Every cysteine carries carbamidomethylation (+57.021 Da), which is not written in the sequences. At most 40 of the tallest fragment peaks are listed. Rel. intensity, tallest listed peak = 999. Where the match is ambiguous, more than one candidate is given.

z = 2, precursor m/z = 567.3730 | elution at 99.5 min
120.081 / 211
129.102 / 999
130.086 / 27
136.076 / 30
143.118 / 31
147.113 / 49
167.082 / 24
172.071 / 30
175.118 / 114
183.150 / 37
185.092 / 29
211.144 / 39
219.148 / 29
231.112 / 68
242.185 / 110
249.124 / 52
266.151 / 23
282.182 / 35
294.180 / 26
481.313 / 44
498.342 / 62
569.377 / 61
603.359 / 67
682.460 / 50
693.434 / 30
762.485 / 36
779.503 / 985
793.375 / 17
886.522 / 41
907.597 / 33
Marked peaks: y1 175.118, int(PL-CO) 183.150, int(PL) 211.144, int(LK) 242.185, int(PLA) 282.182, y4-NH3 481.313, y4 498.342, y5 569.377, y6 682.460, y7-NH3 762.485, y7 779.503, y8 907.597
Proposed sequence: [+42.0106]-ALKPLAPLLR
Estimated confidence: confident
Molecular formula: C54H96N14O12
Monoisotopic mass: 1132.7332 Da
Mass error: -1.6 ppm
Share of listed intensity explained: 47%
Cleavages seen: 6 of 9
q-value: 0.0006
Protein: Acetylserotonin O-methyltransferase-like (Asmtl, A0A8I6AKB0)
Location: 2-11
Precursor neutral mass: 1132.731 Da
Order not fixed by the main ion series: A1-L2, P7-L9

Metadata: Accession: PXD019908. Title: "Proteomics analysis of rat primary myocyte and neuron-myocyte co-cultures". Taxon: Rattus norvegicus. Proteolytic enzyme: trypsin. Data acquired on Q Exactive.